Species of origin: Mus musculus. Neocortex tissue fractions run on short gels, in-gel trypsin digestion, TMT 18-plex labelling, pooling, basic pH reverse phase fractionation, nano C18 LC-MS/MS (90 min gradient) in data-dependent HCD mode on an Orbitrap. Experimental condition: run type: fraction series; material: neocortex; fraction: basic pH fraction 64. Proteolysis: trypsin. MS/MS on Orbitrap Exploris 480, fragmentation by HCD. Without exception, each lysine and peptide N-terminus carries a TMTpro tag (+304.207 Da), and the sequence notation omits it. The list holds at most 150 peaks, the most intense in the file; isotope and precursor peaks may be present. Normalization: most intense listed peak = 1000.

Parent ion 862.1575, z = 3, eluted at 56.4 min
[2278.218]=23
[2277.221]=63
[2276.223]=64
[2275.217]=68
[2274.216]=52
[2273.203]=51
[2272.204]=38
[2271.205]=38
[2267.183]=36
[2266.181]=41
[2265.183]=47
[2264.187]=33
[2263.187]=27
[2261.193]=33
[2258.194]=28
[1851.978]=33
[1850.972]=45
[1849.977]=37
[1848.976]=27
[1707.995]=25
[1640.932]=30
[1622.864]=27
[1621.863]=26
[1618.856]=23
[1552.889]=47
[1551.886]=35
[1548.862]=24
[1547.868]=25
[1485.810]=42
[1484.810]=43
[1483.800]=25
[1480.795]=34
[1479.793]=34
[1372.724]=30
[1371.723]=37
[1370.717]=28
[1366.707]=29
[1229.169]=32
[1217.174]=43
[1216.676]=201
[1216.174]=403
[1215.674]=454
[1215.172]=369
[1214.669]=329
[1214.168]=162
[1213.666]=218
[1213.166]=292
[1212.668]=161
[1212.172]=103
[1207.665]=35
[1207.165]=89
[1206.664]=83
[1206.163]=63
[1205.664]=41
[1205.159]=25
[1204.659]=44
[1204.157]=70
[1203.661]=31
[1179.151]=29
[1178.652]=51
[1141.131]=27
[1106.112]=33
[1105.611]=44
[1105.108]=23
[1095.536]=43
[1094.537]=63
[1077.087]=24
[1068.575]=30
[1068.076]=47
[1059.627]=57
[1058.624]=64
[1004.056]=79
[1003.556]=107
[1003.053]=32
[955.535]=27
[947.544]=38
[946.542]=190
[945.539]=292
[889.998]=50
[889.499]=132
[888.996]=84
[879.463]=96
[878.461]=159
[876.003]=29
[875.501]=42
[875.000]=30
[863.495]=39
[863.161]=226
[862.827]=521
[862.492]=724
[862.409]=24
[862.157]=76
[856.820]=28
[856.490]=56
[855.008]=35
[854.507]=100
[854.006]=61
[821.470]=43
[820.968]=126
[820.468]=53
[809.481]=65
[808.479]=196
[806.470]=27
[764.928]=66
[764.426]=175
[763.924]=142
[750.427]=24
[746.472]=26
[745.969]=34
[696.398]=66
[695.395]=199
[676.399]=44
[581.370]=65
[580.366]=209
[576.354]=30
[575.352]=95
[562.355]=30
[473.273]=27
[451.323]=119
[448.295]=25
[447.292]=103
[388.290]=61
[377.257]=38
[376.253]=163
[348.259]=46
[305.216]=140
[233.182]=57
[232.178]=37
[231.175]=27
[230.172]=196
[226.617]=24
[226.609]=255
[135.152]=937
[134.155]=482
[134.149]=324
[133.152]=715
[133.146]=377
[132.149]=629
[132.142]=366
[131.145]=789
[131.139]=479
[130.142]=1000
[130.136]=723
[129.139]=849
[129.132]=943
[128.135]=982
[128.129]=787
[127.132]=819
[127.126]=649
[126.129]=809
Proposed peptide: AAQTSDSEKIHLDEK (0.99)
Mods: only the fixed ones; Calculated mass: 2583.4326 Da; Error: +7.0 ppm; Matched intensity: 69%; Bond coverage: 12 of 14; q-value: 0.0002; Species: Mus musculus; Observed mass: 2583.451 Da; Stretches of unproven order: S5-D6, S7-E8
Assigned peaks: 126.129 [tag reporter], 127.126 [tag reporter], 127.132 [tag reporter], 128.129 [tag reporter], 128.135 [tag reporter], 129.132 [tag reporter], 129.139 [tag reporter], 130.136 [tag reporter], 130.142 [tag reporter], 131.139 [tag reporter], 131.145 [tag reporter], 132.142 [tag reporter], 132.149 [tag reporter], 133.146 [tag reporter], 133.152 [tag reporter], 134.149 [tag reporter], 134.155 [tag reporter], 135.152 [tag reporter], 305.216 [whole tag], 348.259 [a1], 376.253 [b1], 377.257 [b1 M+1], 447.292 [b2], 448.295 [b2 M+1], 451.323 [y1], 473.273 [y5++], 562.355 [y2-H2O], 575.352 [b3], 576.354 [b3 M+1], 580.366 [y2], 581.370 [y2 M+1], 676.399 [b4], 695.395 [y3], 696.398 [y3 M+1], 745.969 [y7++], 746.472 [y7++ M+1], 763.924 [b9++], 764.426 [b9++ M+1], 764.928 [b9++ M+2], 808.479 [y4], 809.481 [y4 M+1], 820.468 [b10++], 854.006 [y9++], 854.507 [y9++ M+1], 855.008 [y9++ M+2], 856.490 [p-NH3+++], 856.820 [p-NH3+++ M+1], 862.157 [p+++], 878.461 [b6], 879.463 [b6 M+1], 888.996 [b11++], 889.499 [b11++ M+1], 889.998 [b11++ M+2], 945.539 [y5], 946.542 [y5 M+1], 947.544 [y5 M+2], 1003.053 [b13++], 1058.624 [y6], 1059.627 [y6 M+1], 1094.537 [b8], 1095.536 [b8 M+1], 1105.108 [y14++], 1105.611 [y14++ M+1], 1106.112 [y14++ M+2]